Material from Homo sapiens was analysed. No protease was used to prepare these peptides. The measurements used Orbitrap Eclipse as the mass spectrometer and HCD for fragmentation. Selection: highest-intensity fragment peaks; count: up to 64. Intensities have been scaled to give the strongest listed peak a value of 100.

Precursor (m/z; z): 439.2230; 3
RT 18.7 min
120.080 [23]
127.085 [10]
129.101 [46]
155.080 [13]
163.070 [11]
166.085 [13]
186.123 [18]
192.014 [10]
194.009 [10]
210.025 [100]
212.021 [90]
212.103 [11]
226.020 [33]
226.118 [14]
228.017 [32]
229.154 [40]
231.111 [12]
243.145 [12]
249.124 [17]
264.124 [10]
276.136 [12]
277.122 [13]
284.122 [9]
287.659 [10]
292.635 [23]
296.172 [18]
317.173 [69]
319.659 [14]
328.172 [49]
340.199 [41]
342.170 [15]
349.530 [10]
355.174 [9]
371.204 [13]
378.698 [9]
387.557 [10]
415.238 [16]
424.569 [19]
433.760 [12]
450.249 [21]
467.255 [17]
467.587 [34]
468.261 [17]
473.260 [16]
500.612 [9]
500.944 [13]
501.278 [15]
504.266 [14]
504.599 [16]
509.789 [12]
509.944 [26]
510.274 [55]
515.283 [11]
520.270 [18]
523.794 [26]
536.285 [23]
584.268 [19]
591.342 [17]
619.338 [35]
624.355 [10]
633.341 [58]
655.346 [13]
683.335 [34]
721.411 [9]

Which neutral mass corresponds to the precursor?
1314.647 Da. Working: subtract the proton mass 1.00728 from the m/z, then multiply by 3.

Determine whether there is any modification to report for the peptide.
Yes. To report: oxidation on M3.

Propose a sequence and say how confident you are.
KGM[Oxidation]HGGVPGGKQF 99%

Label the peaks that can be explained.
166.085 y1 | 536.285 y5 | 633.341 y6 | 317.173 y6^2 | 186.123 b2 | 264.124 b5^2 | 584.268 b6 | 292.635 b6^2 | 683.335 b7 | 342.170 b7^2 | 276.136 y2-H2O | 277.122 y2-NH3 | 284.122 b6-NH3^2 | 619.338 b7-CH4SO | 212.103 int PGG | 243.145 int GGK | 340.199 int PGGK | 371.204 int GGKQ | 468.261 int PGGKQ | 120.080 F immonium

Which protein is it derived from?
Extracellular glycoprotein lacritin (LACRT, Q9GZZ8), residues 104 to 116.

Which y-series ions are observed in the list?
y1, y5 and y6.

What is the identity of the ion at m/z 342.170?
The m/z 342.170 peak is b7^2, meaning the first 7 residues (KGMHGGV), charge 2+.

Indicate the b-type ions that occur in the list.
b2, b5, b6 and b7.